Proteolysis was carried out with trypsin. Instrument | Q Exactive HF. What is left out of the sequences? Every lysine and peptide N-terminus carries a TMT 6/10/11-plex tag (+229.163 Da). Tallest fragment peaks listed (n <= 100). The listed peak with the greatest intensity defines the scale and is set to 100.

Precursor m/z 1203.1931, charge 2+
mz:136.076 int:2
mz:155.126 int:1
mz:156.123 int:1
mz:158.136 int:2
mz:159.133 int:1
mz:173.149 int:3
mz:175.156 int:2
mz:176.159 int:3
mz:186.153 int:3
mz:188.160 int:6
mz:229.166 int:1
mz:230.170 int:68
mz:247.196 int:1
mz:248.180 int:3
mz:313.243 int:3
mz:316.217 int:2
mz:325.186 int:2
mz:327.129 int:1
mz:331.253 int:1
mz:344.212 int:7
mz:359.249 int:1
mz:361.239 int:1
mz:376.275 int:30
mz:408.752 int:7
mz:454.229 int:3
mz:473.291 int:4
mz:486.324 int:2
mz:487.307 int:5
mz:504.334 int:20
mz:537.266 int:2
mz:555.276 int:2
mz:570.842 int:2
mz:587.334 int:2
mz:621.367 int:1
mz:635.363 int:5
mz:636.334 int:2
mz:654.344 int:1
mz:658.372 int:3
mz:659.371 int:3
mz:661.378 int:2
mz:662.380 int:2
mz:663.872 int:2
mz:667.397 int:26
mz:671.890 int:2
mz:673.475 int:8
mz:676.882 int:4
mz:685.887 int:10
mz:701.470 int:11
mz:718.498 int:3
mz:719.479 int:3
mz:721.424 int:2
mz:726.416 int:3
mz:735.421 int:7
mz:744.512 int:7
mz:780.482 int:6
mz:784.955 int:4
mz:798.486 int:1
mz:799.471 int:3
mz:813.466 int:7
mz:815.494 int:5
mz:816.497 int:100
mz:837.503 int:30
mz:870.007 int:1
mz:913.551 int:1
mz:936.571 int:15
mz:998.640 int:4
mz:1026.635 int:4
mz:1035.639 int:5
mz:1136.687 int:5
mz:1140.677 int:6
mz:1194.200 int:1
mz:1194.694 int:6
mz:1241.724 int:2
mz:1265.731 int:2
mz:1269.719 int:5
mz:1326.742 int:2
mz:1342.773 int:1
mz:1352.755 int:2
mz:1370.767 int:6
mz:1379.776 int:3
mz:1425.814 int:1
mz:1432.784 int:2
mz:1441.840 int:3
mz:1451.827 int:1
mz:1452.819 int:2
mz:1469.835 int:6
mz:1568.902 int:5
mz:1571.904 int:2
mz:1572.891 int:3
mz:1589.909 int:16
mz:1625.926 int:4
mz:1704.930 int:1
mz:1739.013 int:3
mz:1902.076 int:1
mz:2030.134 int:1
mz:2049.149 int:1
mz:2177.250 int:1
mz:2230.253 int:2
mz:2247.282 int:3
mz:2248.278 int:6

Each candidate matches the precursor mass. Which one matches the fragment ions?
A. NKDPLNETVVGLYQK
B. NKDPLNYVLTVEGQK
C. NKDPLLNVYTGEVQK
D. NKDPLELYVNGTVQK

Chosen: A (NKDPLNETVVGLYQK). A count of matched b and y ions gives 32 for A, 14 for B, 12 for C and 12 for D.

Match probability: 0.99
Peak annotations:
- imm Y, 136.08
- tag ion, 230.17
- a1+, 316.22
- internal PLN, 325.19
- b1+, 344.21
- y1-NH3+, 359.25
- y1+, 376.28
- internal PLNE, 454.23
- internal KD, 473.29
- y2-H2O+, 486.32
- y2-NH3+, 487.31
- y2+, 504.33
- internal PLNET, 555.28
- b7++, 635.36
- internal PLNETV, 654.34
- y3+, 667.40
- a2+, 673.48
- b8-H2O++, 676.88
- b8++, 685.89
- b2+, 701.47
- b9-H2O++, 726.42
- b9++, 735.42
- y4+, 780.48
- b10++, 784.96
- b3-H2O+, 798.49
- b3-NH3+, 799.47
- b11++, 813.47
- b3+, 816.50
- y5+, 837.50
- b12++, 870.01
- b4+, 913.55
- y6+, 936.57
- a5+, 998.64
- b5+, 1026.64
- y7+, 1035.64
- y8+, 1136.69
- b6+, 1140.68
- parent-H2O++, 1194.20
- parent-NH3++, 1194.69
- a7+, 1241.72
- y9+, 1265.73
- b7+, 1269.72
- a8+, 1342.77
- b8-H2O+, 1352.76
- b8+, 1370.77
- y10+, 1379.78
- a9+, 1441.84
- b9-H2O+, 1451.83
- b9-NH3+, 1452.82
- b9+, 1469.84
- b10+, 1568.90
- y12-H2O+, 1571.90
- y12-NH3+, 1572.89
- y12+, 1589.91
- b11+, 1625.93
- y13+, 1704.93
- b12+, 1739.01
- b13+, 1902.08
- b14+, 2030.13